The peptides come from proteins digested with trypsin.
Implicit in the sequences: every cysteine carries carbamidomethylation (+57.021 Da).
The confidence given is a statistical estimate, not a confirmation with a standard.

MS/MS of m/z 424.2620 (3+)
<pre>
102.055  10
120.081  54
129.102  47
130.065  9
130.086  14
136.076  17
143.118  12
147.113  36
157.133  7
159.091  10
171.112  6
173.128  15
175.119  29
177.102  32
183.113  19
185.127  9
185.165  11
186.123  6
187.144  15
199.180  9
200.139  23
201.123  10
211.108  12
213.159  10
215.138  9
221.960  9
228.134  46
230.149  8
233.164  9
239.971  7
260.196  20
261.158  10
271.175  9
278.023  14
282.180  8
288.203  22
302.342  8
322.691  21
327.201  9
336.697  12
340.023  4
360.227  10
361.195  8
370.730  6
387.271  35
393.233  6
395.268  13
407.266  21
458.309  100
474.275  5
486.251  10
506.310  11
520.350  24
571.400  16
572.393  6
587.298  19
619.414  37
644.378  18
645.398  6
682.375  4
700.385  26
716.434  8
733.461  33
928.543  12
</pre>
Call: ITKEDLLAVIR
Estimated probability: 99%
Modifications: none
Formula: C57H103N15O17
Mass error: -1.2 ppm
Backbone bonds with an ion: 8 of 10
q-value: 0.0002
Stretches of unproven order: I1-T2, E4-D5
Fragment matches:
<pre>
102.055  10 = imm. E
120.081  54 = ?
129.102  47 = ?
130.065  9 = ?
130.086  14 = ?
136.076  17 = ?
143.118  12 = ?
147.113  36 = ?
157.133  7 = ?
159.091  10 = ?
171.112  6 = ?
173.128  15 = ?
175.119  29 = y1
177.102  32 = ?
183.113  19 = ?
185.127  9 = ?
185.165  11 = ?
186.123  6 = ?
187.144  15 = a2
199.180  9 = ?
200.139  23 = ?
201.123  10 = ?
211.108  12 = ?
213.159  10 = ?
215.138  9 = b2
221.960  9 = ?
228.134  46 = ?
230.149  8 = ?
233.164  9 = ?
239.971  7 = ?
260.196  20 = ?
261.158  10 = ?
271.175  9 = y2-NH3
278.023  14 = ?
282.180  8 = ?
288.203  22 = y2
302.342  8 = ?
322.691  21 = ?
327.201  9 = ?
336.697  12 = ?
340.023  4 = ?
360.227  10 = ?
361.195  8 = ?
370.730  6 = ?
387.271  35 = y3
393.233  6 = ?
395.268  13 = ?
407.266  21 = ?
458.309  100 = y4
474.275  5 = ?
486.251  10 = ?
506.310  11 = ?
520.350  24 = ?
571.400  16 = y5
572.393  6 = ?
587.298  19 = b5
619.414  37 = ?
644.378  18 = ?
645.398  6 = ?
682.375  4 = b6-H2O
700.385  26 = b6
716.434  8 = ?
733.461  33 = ?
928.543  12 = y8
</pre>